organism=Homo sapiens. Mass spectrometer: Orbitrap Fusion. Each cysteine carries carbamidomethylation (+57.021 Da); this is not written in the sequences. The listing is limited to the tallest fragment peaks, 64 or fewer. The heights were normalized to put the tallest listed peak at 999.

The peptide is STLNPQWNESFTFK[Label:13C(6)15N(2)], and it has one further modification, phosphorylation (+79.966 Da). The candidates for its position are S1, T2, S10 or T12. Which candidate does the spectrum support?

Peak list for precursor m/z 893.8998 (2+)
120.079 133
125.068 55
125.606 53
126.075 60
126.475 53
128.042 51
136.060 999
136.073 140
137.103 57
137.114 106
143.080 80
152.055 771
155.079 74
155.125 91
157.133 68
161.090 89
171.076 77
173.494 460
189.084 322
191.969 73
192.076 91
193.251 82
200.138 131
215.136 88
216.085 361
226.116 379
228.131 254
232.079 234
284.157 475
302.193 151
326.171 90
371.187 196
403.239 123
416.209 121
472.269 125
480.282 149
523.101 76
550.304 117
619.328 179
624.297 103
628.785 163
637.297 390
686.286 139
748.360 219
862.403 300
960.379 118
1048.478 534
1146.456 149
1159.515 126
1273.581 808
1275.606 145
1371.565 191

The modified site is S10, giving STLNPQWNES[Phospho]FTFK[Label:13C(6)15N(2)]. y3 at 403.239 and y4 at 550.304 can be matched with the modification on S10, but not with it on T12. The evidence from b2 at 189.084, y8 at 1146.456 and y10 at 1371.565 fits S10 and not T2. The fragment evidence, b2 at 189.084, y8 at 1146.456 and y10 at 1371.565, agrees with S10 but not with S1.

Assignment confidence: 0.99
Annotation:
155.125	y1
302.193	y2
403.239	y3
550.304	y4
960.379	y7
1146.456	y8
1371.565	y10
686.286	y10++
189.084	b2
416.209	b4
137.114	y1-H2O
619.328	y5-H3PO4
748.360	y6-H3PO4
862.403	y7-H3PO4
1048.478	y8-H3PO4
1273.581	y10-H3PO4
637.297	y10-H3PO4++
171.076	b2-H2O
284.157	b3-H2O
624.297	b6-NH3
161.090	a2
200.138	internal LN-CO
215.136	internal TL
226.116	internal PQ
228.131	internal LN
120.079	immonium F